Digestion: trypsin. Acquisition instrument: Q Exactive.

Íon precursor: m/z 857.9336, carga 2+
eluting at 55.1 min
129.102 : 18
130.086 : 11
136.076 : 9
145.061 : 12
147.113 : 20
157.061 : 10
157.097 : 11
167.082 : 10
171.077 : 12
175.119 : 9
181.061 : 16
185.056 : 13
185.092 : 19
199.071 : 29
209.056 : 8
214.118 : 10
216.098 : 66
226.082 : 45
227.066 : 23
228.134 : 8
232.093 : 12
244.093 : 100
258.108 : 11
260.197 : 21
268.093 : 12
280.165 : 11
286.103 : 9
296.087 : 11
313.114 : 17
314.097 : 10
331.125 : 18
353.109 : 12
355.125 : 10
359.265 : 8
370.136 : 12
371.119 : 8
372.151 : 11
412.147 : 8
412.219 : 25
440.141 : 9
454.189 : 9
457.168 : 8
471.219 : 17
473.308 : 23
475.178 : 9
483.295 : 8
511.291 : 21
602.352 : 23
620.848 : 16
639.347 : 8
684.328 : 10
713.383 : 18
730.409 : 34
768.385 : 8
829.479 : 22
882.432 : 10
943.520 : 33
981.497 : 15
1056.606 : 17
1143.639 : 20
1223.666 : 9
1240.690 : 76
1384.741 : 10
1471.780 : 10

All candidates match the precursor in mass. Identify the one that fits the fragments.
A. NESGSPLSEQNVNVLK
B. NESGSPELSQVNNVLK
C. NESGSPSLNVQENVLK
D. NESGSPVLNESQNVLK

C - NESGSPSLNVQENVLK. Matching the b and y ions to the spectrum gives 13 for A, 12 for B, 17 for C and 12 for D.

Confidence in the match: 99%
Identified fragments:
147.113	y1
260.197	y2
359.265	y3
473.308	y4
602.352	y5
730.409	y6
829.479	y7
943.520	y8
1056.606	y9
1143.639	y10
1240.690	y11
620.848	y11^2+
1384.741	y13
1471.780	y14
244.093	b2
331.125	b3
475.178	b5
129.102	y1-H2O
130.086	y1-NH3
713.383	y6-NH3
1223.666	y11-NH3
226.082	b2-H2O
227.066	b2-NH3
313.114	b3-H2O
314.097	b3-NH3
370.136	b4-H2O
371.119	b4-NH3
457.168	b5-H2O
216.098	a2
145.061	internal-SG
157.097	internal-SP-CO
167.082	internal-SP-H2O
185.092	internal-SP
214.118	internal-NV
228.134	internal-LN
232.093	internal-SGS
258.108	internal-QE
372.151	internal-QEN
412.219	internal-PSLN
471.219	internal-NVQE
511.291	internal-PSLNV
639.347	internal-PSLNVQ